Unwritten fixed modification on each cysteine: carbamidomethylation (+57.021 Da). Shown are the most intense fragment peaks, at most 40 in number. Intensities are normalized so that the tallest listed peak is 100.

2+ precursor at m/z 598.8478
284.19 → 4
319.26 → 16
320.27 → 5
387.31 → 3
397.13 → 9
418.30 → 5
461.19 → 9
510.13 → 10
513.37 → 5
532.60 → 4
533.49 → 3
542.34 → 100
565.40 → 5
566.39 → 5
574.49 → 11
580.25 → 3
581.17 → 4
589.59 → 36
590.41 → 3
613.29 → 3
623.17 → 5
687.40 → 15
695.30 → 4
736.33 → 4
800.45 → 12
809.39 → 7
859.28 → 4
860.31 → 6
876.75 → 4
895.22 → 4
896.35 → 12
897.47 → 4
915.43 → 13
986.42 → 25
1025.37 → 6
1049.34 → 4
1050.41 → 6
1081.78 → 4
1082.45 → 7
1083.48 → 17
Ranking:
1. IPADLIINAEK (prob. 99%)
Modifications: none | Precursor error: -0.2 ppm | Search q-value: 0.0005 | Order not shown by the fragments: N8-E10
Labelled peaks:
284.19 → 4 <?>
319.26 → 16 <?>
320.27 → 5 <?>
387.31 → 3 <?>
397.13 → 9 <b4>
418.30 → 5 <?>
461.19 → 9 <y4>
510.13 → 10 <b5>
513.37 → 5 <?>
532.60 → 4 <?>
533.49 → 3 <?>
542.34 → 100 <y10(2+)>
565.40 → 5 <?>
566.39 → 5 <?>
574.49 → 11 <y5>
580.25 → 3 <?>
581.17 → 4 <?>
589.59 → 36 <precursor-H2O(2+)>
590.41 → 3 <?>
613.29 → 3 <?>
623.17 → 5 <b6>
687.40 → 15 <y6>
695.30 → 4 <?>
736.33 → 4 <b7>
800.45 → 12 <y7>
809.39 → 7 <?>
859.28 → 4 <?>
860.31 → 6 <?>
876.75 → 4 <?>
895.22 → 4 <?>
896.35 → 12 <?>
897.47 → 4 <?>
915.43 → 13 <y8>
986.42 → 25 <y9>
1025.37 → 6 <?>
1049.34 → 4 <?>
1050.41 → 6 <b10>
1081.78 → 4 <?>
1082.45 → 7 <?>
1083.48 → 17 <y10>

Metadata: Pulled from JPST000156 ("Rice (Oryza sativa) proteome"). The sample originates from Oryza sativa. Conditions of this sample: material: undifferentiated cultured cells; extract: tryptic digest; fraction: SCX fraction 2. Digestion enzyme: trypsin. Measured on LTQ Orbitrap. Fragment m/z values are accurate only to about 0.5.